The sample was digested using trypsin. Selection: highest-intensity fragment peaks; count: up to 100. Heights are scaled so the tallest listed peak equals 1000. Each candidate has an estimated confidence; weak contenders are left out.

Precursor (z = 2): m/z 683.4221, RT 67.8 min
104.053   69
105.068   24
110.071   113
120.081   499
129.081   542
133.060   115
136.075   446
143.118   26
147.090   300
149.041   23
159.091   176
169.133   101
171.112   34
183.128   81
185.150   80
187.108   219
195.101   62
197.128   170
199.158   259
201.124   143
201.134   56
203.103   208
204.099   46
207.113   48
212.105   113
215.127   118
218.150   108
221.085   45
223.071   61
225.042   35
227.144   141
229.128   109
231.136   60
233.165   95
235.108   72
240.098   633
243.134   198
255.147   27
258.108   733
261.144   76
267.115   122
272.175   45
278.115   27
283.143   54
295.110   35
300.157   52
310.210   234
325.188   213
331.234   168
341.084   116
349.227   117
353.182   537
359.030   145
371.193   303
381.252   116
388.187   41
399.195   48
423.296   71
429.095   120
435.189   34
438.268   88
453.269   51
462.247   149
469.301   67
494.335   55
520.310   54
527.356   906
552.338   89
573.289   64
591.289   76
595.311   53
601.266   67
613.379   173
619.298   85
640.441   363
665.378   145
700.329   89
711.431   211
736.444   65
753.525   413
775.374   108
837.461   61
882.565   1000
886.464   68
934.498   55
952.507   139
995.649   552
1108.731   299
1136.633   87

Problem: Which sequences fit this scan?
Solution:
* EQLIEILPVLAK, probability 99%

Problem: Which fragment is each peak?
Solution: [(169.133, "PV-CO internal"), (197.128, "PV internal"), (201.124, "y2-NH3"), (218.150, "y2"), (240.098, "b2-H2O"), (243.134, "IE internal"), (258.108, "b2"), (310.210, "LPV internal"), (331.234, "y3"), (353.182, "b3-H2O"), (371.193, "b3"), (381.252, "PVLA internal"), (423.296, "ILPV internal"), (453.269, "EILP internal"), (469.301, "LIEI internal"), (527.356, "y5"), (595.311, "b5-H2O"), (640.441, "y6"), (753.525, "y7"), (882.565, "y8"), (995.649, "y9"), (1108.731, "y10")]

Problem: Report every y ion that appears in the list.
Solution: y2, y3, y5, y6, y7, y8, y9 and y10.

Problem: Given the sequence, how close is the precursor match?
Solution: Computed m/z 683.4212, giving +1.3 ppm error.

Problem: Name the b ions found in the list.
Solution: b2 and b3.

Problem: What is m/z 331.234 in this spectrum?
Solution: Assignment for m/z 331.234: y3, i.e. the last 3 residues (LAK), charge 1+.